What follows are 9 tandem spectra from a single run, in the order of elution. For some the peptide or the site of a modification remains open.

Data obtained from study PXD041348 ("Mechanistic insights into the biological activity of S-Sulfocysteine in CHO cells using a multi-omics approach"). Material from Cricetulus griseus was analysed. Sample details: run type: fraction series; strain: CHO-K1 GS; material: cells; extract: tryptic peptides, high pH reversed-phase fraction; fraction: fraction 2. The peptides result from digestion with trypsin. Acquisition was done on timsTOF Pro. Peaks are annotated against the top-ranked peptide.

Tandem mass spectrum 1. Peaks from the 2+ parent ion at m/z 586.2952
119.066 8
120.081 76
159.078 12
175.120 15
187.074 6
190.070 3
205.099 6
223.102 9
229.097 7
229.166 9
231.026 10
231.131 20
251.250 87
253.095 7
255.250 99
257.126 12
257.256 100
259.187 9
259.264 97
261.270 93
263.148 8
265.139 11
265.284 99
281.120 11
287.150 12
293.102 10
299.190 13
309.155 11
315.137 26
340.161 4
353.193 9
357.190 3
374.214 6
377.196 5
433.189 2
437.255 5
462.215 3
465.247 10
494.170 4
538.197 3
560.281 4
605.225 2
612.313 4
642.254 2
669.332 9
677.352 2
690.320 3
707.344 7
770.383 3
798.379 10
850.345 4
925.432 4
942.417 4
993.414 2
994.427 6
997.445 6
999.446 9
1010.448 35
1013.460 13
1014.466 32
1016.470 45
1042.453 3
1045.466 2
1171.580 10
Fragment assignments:
m/z 175.120: y1 +R
m/z 374.214: y3 +QA
m/z 560.281: y5 +GE
m/z 707.344: y6 +F
m/z 465.247: b1 +[TMTpro]-C[Carbamidomethyl]
m/z 612.313: b2 +F
m/z 669.332: b3 +G
m/z 798.379: b4 +E
m/z 357.190: y3-NH3
m/z 690.320: y6-NH3
m/z 437.255: a1
m/z 770.383: a4
m/z 1171.580: precursor
m/z 120.081: immonium F
Plausible peptides:
* [TMTpro]-C[Carbamidomethyl]FGEQAR (90%)
PTMs: a TMTpro tag on the N-terminus and carbamidomethylation on C1; Mass error: -1.5 ppm; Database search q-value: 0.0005

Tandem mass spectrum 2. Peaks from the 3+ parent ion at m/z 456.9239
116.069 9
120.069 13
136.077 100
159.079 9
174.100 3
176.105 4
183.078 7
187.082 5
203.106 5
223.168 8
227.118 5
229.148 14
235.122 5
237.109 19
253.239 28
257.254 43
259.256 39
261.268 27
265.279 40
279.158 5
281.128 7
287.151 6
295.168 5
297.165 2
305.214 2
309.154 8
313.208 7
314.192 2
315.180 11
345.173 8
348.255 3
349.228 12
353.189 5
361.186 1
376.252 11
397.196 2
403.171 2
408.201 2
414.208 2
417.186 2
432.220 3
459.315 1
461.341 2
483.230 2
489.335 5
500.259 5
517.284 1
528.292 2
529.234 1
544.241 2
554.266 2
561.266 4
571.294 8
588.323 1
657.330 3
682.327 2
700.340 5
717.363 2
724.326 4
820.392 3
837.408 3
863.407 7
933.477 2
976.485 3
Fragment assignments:
m/z 517.284: y4
m/z 588.323: y5 +A
m/z 717.363: y6 +E
m/z 376.252: b1 +[TMTpro]-A
m/z 489.335: b2 +L
m/z 313.208: y2-H2O
m/z 314.192: y2-NH3
m/z 500.259: y4-NH3
m/z 571.294: y5-NH3
m/z 700.340: y6-NH3
m/z 863.407: y7-NH3
m/z 976.485: y8-NH3
m/z 348.255: a1
m/z 461.341: a2
m/z 414.208: int AGER
m/z 136.077: immonium Y
m/z 305.214: tag ion
Plausible peptides:
* [TMTpro]-ALYEAGERR (99%)
PTMs: a TMTpro tag on the N-terminus; Mass error: +1.2 ppm; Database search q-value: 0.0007

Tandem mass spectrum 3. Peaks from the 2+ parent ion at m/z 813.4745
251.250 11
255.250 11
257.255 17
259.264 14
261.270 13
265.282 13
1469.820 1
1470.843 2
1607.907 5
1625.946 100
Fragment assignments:
m/z 1625.946: precursor
Plausible peptides:
* [TMTpro]-ESLEQQK[TMTpro]R (60%)

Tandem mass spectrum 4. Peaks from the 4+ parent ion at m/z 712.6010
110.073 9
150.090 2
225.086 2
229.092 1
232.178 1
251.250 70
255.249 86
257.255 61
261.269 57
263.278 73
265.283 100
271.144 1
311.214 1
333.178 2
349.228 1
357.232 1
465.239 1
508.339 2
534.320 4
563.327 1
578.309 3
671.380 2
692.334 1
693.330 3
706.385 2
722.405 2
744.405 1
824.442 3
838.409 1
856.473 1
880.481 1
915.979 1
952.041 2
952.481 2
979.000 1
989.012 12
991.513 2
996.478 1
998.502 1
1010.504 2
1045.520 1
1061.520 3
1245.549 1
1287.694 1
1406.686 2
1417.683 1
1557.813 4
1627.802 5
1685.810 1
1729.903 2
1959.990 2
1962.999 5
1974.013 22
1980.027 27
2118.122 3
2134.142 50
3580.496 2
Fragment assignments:
m/z 534.320: b3 +[TMTpro]-ATG
m/z 671.380: b4 +H
m/z 465.239: b8++
m/z 1417.683: b12
m/z 1627.802: y12-H2O
m/z 110.073: immonium H
Plausible peptides:
* [TMTpro]-ATGHSGGGC[Carbamidomethyl]ISQGQSYDTDK[TMTpro]GR (60%)

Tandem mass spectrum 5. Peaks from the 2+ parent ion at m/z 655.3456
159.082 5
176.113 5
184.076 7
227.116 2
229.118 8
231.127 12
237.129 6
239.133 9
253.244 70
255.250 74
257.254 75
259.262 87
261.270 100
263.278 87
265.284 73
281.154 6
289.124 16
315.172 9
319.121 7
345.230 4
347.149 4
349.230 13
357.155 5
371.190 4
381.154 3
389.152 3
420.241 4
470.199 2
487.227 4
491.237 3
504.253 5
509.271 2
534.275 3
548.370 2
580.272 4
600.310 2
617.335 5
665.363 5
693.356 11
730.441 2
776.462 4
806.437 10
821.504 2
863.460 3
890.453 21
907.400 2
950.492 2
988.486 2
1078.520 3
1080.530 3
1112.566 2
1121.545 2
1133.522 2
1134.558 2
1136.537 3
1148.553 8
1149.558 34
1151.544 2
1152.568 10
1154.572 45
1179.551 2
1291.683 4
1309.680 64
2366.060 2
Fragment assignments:
m/z 504.253: y5
m/z 617.335: y6 +I
m/z 890.453: y8 +C[Carbamidomethyl]L
m/z 420.241: b1 +[TMTpro]-D
m/z 580.272: b2 +C[Carbamidomethyl]
m/z 693.356: b3 +L
m/z 806.437: b4 +I
m/z 863.460: b5 +G
m/z 950.492: b6 +S
m/z 487.227: y5-NH3
m/z 600.310: y6-NH3
m/z 665.363: a3
m/z 1309.680: precursor
Plausible peptides:
* [TMTpro]-DC[Carbamidomethyl]LIGSGQR (90%)
PTMs: a TMTpro tag on the N-terminus and carbamidomethylation on C2; Mass error: -1.1 ppm; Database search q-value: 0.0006

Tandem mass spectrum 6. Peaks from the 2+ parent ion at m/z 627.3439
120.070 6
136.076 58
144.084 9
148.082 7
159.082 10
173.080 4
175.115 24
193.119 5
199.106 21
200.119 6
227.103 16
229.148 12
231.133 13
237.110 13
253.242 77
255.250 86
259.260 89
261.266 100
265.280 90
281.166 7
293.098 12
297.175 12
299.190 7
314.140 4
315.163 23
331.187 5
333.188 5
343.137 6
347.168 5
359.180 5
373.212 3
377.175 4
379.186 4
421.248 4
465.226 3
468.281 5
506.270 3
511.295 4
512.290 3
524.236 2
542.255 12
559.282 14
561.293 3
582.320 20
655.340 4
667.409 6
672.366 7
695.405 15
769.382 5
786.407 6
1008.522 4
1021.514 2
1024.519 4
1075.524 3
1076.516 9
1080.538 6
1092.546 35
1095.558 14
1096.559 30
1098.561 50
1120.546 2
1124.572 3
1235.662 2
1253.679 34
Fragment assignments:
m/z 333.188: y3 +SAR
m/z 559.282: y5 +PE
m/z 672.366: y6 +L
m/z 786.407: y7 +N
m/z 468.281: b1 +[TMTpro]-Y
m/z 582.320: b2 +N
m/z 695.405: b3 +L
m/z 1008.522: b6 +PES
m/z 542.255: y5-NH3
m/z 655.340: y6-NH3
m/z 769.382: y7-NH3
m/z 667.409: a3
m/z 1253.679: precursor
m/z 136.076: immonium Y
Plausible peptides:
* [TMTpro]-YNLPESAR (99%)
PTMs: a TMTpro tag on the N-terminus; Mass error: -0.3 ppm; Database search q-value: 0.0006

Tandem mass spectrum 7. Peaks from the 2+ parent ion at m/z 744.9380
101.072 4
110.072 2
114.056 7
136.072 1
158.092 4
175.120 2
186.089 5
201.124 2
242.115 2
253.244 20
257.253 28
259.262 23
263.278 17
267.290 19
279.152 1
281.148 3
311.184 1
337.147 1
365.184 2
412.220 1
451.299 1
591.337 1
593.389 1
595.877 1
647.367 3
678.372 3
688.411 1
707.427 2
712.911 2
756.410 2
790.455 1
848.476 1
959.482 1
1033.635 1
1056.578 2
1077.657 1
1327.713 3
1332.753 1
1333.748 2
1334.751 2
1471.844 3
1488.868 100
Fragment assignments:
m/z 1077.657: y6
m/z 595.877: y7++ +L
m/z 688.411: y9++ +QG
m/z 114.056: b1 +[Acetyl]-A
m/z 242.115: b2 +Q
m/z 412.220: b4 +GL
m/z 1488.868: precursor
m/z 101.072: immonium Q
Plausible peptides:
* [Acetyl]-AQGLIEVERK[TMTpro] (90%)
PTMs: acetylation on the N-terminus and a TMTpro tag on K10; Mass error: -1.2 ppm; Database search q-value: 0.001

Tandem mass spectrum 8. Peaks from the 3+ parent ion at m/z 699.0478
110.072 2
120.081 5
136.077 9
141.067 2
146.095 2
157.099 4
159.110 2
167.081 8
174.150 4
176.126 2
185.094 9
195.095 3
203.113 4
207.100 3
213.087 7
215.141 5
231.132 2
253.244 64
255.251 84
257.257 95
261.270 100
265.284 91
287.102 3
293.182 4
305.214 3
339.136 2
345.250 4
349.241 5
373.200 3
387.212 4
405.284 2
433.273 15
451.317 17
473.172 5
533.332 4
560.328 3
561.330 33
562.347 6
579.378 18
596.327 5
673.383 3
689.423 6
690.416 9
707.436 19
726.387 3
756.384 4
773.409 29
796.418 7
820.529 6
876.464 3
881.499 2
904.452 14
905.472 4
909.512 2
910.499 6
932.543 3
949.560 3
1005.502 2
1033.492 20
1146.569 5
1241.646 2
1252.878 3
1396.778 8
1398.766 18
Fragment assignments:
m/z 451.317: y1 +K[TMTpro]
m/z 579.378: y2 +Q
m/z 707.436: y3 +Q
m/z 949.560: y5 +EI
m/z 433.273: b1 +[TMTpro]-Q
m/z 561.330: b2 +Q
m/z 773.409: b4 +PD
m/z 904.452: b5 +M
m/z 1033.492: b6 +E
m/z 1146.569: b7 +L
m/z 562.347: y2-NH3
m/z 689.423: y3-H2O
m/z 690.416: y3-NH3
m/z 932.543: y5-NH3
m/z 756.384: b4-NH3
m/z 533.332: a2
m/z 1005.502: a6
m/z 473.172: int PDME
m/z 305.214: tag ion
Plausible peptides:
* [TMTpro]-QQPDMELEIQQK[TMTpro] (99%)
PTMs: a TMTpro tag on the N-terminus and a TMTpro tag on K12; Mass error: -2.9 ppm; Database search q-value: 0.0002

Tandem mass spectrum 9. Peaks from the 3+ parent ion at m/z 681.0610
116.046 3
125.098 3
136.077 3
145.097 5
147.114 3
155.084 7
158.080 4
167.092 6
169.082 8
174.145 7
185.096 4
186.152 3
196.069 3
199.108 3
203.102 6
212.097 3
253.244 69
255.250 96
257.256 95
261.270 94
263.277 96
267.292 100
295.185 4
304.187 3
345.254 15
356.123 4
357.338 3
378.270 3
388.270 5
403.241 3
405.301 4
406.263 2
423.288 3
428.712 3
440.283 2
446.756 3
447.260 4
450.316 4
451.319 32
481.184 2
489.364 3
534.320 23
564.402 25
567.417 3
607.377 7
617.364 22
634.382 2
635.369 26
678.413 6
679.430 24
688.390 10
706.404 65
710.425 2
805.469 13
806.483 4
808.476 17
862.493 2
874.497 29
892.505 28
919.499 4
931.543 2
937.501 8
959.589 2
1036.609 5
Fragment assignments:
m/z 451.319: y1 +K[TMTpro]
m/z 564.402: y2 +L
m/z 679.430: y3 +D
m/z 808.476: y4 +E
m/z 406.263: b1 +[TMTpro]-T
m/z 534.320: b2 +Q
m/z 635.369: b3 +T
m/z 706.404: b4 +A
m/z 805.469: b5 +V
m/z 892.505: b6 +S
m/z 919.499: y5-H2O
m/z 617.364: b3-H2O
m/z 688.390: b4-H2O
m/z 874.497: b6-H2O
m/z 378.270: a1
m/z 607.377: a3
m/z 678.413: a4
Plausible peptides:
* [TMTpro]-TQTAVSIVEEDLK[TMTpro] (99%)
PTMs: a TMTpro tag on the N-terminus and a TMTpro tag on K13; Mass error: +0.6 ppm; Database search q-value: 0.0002